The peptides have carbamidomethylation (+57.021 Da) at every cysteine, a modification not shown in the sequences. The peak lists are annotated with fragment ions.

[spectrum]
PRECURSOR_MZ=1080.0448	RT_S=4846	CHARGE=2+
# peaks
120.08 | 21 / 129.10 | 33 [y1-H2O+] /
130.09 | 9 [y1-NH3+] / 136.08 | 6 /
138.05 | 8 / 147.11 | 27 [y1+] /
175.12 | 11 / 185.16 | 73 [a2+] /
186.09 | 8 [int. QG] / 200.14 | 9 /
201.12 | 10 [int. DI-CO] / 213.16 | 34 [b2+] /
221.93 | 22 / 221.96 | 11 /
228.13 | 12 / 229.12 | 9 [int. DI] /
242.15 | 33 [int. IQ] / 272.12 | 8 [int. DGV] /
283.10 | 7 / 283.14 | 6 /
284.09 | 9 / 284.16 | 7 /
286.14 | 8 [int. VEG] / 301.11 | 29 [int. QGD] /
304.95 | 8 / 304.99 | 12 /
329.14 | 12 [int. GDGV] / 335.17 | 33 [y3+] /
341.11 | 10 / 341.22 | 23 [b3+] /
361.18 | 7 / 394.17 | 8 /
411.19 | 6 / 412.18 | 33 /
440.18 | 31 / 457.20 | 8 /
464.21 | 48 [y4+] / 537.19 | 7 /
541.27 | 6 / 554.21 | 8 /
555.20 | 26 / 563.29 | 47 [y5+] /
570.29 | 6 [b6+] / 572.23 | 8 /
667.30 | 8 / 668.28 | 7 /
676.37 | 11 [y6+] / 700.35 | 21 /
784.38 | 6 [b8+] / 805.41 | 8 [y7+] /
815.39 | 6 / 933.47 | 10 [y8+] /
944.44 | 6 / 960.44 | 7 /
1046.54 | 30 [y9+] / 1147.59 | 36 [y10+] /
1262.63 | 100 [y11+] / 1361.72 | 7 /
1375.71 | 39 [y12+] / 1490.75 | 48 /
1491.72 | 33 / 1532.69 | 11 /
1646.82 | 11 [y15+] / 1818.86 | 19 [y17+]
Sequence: VIQGDGVDIN(+0.98)TLQEIVEGMK
Conf.: secure
Precursor error: -3.6 ppm | Matched intensity: 61% | From protein: Nicotinamide phosphoribosyltransferase (Nampt, Q99KQ4) | Residues: 350-369 | Precursor neutral mass: 2158.075 Da | Order taken from the database: V1-I2, G4-D5, V7-D8, G18-M19

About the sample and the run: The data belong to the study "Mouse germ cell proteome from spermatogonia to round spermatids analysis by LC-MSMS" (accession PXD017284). The sample was prepared from Mus musculus. Sample details: material: male germ cells; fraction: fraction 2. Proteolytic enzyme: trypsin. The mass spectrometer used was Q Exactive HF, with HCD as the fragmentation method.